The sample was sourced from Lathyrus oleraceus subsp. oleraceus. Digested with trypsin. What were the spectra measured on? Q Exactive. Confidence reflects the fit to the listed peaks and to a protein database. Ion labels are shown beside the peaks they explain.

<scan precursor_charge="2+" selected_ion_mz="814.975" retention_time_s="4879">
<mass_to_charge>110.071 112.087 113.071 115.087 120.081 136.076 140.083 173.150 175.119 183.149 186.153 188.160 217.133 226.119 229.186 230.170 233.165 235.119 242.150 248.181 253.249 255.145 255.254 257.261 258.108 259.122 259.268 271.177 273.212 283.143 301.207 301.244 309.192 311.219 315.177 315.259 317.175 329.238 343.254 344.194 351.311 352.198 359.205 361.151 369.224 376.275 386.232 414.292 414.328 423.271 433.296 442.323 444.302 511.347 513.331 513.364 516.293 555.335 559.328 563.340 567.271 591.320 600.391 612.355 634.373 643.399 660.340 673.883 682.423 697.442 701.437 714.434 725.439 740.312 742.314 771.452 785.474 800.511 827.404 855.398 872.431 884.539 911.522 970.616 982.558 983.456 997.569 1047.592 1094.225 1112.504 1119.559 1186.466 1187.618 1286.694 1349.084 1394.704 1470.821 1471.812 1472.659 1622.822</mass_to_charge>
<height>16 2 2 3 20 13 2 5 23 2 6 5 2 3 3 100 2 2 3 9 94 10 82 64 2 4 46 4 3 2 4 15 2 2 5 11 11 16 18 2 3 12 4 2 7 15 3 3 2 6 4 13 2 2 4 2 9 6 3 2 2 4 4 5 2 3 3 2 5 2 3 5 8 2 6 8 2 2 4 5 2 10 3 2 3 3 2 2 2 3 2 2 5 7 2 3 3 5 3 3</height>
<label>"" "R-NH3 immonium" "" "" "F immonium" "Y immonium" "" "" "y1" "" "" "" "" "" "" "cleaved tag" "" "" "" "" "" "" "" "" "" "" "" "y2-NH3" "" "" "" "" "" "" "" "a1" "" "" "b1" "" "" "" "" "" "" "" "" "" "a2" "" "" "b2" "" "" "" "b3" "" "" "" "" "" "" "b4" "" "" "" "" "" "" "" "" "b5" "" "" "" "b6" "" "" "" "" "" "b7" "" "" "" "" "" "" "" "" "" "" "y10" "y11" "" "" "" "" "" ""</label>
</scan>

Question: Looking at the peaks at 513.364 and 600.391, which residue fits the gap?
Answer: Peak-to-peak difference 87.027; matches serine (S), residue mass 87.032.

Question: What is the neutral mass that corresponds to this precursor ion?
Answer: The expression (m/z − 1.00728) × 2 evaluates to 1627.935 Da.

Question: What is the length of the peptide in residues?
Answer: Number of residues: 12.

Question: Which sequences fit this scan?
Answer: [TMT6plex]-LVASNGLYFFLR
Posterior probability: 99%
Next best: none found

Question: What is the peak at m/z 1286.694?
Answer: The annotation at m/z 1286.694 is y11, which stands for the last 11 residues (VASNGLYFFLR), charge 1+.

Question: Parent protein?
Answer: Beta-galactosidase (KIW84_071897, A0A9D4VLY0, Pisum sativum), residues 111 to 122.

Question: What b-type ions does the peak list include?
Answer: b1, b2, b3, b4, b5, b6 and b7.